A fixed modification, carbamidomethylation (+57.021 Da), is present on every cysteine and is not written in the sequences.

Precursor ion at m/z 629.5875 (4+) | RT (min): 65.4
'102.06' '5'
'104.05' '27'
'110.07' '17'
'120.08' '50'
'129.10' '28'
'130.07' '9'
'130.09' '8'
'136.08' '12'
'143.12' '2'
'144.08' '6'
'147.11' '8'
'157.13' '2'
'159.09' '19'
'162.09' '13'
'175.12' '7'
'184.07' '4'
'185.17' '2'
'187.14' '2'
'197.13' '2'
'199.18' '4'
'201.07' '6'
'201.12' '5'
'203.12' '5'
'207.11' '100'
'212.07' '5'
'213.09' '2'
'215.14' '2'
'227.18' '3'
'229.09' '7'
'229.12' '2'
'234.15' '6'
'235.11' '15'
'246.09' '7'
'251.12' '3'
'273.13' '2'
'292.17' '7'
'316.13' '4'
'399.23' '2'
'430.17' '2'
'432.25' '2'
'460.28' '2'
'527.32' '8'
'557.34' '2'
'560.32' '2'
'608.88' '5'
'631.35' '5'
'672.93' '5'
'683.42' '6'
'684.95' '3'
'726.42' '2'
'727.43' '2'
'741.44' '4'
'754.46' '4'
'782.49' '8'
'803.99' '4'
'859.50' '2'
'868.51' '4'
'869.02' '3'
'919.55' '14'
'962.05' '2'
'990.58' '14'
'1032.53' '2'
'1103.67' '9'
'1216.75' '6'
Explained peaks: 147.11: y1 +K, 234.15: y2 +S, 527.32: y5 +PPV, 683.42: y6 +R, 782.49: y7 +V, 919.55: y8 +H, 460.28: y8 2+, 990.58: y9 +A, 1103.67: y10 +L, 1216.75: y11 +L, 608.88: y11 2+, 672.93: y12 2+ +K, 754.46: y13 2+ +Y, 803.99: y14 2+ +V, 868.51: y15 2+ +E, 235.11: b2 +SF, 129.10: y1-H2O, 130.09: y1-NH3, 859.50: y15-H2O 2+, 207.11: a2, 197.13: int(PV), 199.18: int(LL-CO), 201.12: int(EV-CO), 227.18: int(LL), 229.09: int(NN), 229.12: int(EV), 246.09: int(MN), 292.17: int(YK), 316.13: int(WE), 430.17: int(NWE), 102.06: imm(E), 104.05: imm(M), 110.07: imm(H), 120.08: imm(F), 136.08: imm(Y), 159.09: imm(W)
Candidates, best first:
1) SFMNNWEVYKLLAHVRPPVSK	0.99
Elemental formula: C117H179N31O29S; Precursor mass error: +0.1 ppm; Share of listed intensity explained: 81%; Protein's organism: Mus musculus; Observed mass: 2514.321 Da; Residues the ladder does not order: S1-F2, M3-W6, P17-V19

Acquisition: The sample originates from Mus musculus. Recorded for this sample: strain: C57BL/6J; material: hippocampus; time: 7 days after status epilepticus induction. Proteolysis: trypsin. The mass spectrometer used for acquisition was Q Exactive.